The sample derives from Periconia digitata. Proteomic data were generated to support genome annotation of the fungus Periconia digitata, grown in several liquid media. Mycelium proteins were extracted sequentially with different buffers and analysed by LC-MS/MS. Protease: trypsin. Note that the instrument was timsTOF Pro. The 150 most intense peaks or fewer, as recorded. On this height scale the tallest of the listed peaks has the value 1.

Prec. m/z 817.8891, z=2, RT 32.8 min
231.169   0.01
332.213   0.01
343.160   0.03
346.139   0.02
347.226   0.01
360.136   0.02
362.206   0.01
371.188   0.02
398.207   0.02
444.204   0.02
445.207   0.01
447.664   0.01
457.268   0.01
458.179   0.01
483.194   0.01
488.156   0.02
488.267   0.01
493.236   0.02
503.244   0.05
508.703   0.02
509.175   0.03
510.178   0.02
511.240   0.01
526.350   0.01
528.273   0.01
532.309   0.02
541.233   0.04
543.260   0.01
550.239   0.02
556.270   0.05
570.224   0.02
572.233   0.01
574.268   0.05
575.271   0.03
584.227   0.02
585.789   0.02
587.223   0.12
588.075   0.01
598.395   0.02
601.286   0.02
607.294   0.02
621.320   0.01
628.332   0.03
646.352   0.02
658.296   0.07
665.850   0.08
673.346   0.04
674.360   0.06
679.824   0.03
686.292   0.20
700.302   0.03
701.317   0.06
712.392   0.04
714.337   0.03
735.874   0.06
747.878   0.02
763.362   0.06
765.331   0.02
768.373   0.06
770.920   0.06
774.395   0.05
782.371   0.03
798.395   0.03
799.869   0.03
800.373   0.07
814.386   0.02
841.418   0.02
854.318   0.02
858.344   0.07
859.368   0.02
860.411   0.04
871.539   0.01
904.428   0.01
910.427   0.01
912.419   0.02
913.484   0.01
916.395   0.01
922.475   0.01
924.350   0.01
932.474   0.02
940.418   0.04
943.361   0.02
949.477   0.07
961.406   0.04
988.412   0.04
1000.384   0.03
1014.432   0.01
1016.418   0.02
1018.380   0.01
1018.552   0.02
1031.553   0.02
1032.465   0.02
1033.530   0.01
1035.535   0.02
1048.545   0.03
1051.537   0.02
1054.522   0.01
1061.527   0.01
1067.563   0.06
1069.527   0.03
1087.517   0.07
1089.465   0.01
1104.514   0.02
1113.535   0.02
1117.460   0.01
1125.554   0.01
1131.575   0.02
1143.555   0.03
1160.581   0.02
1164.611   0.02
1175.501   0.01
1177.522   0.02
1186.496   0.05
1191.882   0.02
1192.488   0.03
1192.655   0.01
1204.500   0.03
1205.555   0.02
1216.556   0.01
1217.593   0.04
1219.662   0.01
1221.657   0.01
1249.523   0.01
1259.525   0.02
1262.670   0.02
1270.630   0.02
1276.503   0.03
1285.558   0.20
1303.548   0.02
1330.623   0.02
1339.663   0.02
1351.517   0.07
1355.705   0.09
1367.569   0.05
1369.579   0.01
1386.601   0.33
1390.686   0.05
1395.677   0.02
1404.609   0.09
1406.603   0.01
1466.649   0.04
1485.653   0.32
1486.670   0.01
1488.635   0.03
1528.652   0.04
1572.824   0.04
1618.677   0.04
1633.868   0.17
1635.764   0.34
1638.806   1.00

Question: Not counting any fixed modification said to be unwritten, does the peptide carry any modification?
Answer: Modifications to report: none.

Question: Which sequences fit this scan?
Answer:
1. VQDDEVGDGTTSVTVL: 99%

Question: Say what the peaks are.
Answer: y2 231.169, y3 332.213, y10 949.477, y11 1048.545, b3 343.160, b4 458.179, b5 587.223, b6 686.292, b8 858.344, b10 1016.418, b11 1117.460, b12 1204.500, b13 1303.548, b14 1404.609, b12-H2O 1186.496, b13-H2O 1285.558, b14-H2O 1386.601, b15-H2O 1485.653, a6 658.296, a10 988.412, a11 1089.465, internal QDDE 488.156

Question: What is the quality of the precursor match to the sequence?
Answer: The calculated m/z is 817.8914, so the error is -2.8 ppm.

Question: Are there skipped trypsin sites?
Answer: It has none.